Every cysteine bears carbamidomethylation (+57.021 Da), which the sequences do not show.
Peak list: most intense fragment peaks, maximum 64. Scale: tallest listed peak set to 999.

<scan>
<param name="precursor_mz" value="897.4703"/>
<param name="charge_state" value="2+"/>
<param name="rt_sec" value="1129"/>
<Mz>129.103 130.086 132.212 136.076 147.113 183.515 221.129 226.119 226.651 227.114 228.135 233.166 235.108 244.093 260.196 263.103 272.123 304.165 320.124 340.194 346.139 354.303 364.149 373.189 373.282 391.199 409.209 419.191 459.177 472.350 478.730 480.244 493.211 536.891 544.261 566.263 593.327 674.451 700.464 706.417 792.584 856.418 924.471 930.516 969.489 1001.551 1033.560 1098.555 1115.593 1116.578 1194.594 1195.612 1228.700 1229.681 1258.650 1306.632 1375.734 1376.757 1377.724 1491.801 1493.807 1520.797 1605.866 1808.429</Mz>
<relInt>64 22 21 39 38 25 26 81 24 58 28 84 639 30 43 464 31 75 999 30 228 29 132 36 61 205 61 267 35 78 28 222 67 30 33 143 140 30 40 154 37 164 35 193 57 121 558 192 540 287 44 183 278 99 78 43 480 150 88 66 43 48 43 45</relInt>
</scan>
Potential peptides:
1. DFDVFINADGIDVLIK	0.90
Error: +0.7 ppm; Bond coverage: 6 of 15; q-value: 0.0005; Protein: Small ribosomal subunit protein bS1 (DD751_02940, A0A496H7N6); Species: Helicobacter pylori; Residues whose order the peaks leave open: D1-F2, D3-G10, I11-D12
Explained peaks: 147.113 [y1+]; 260.196 [y2+]; 373.282 [y3+]; 472.350 [y4+]; 700.464 [y6+]; 263.103 [b2+]; 129.103 [y1-H2O+]; 130.086 [y1-NH3+]; 235.108 [a2+]

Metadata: Enzymatic digestion was performed using trypsin.